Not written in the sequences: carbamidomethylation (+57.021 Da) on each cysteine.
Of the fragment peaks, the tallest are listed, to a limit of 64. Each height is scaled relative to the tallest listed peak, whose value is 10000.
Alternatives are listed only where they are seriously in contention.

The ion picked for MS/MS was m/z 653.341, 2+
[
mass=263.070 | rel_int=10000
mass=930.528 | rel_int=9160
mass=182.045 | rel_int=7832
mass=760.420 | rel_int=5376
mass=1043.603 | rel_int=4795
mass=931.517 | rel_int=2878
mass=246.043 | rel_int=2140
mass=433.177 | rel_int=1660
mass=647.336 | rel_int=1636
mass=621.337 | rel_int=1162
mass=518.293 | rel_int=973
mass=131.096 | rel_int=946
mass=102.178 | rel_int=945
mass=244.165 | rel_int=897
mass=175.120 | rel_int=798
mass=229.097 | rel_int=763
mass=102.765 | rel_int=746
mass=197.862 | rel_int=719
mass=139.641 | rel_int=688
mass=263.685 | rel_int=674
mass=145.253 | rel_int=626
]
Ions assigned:
* 175.120 = y1
* 263.070 = b2
* 433.177 = b4
* 518.293 = y4
* 621.337 = precursor-CH4SO++
* 647.336 = y5
* 760.420 = y6
* 930.528 = y8
* 1043.603 = y9
Candidates, best first:
  DM(ox)IGILEETIR 99%
Modified residues: oxidation on M2
Calculated mass: 1304.6646 Da
Share of listed intensity explained: 64%
Measured neutral mass: 1304.667 Da
Order not shown by the fragments: D1-M2, E8-I10

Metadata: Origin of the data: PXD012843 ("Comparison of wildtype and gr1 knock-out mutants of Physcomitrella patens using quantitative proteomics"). The sample was prepared from Physcomitrium patens. Sample details: material: protonema; treatment: low light; mixed genotypes: wild type background (plastid roGFP2 sensor line) and gr1 knockout. The digesting enzyme was trypsin. Setup: Q Exactive, HCD.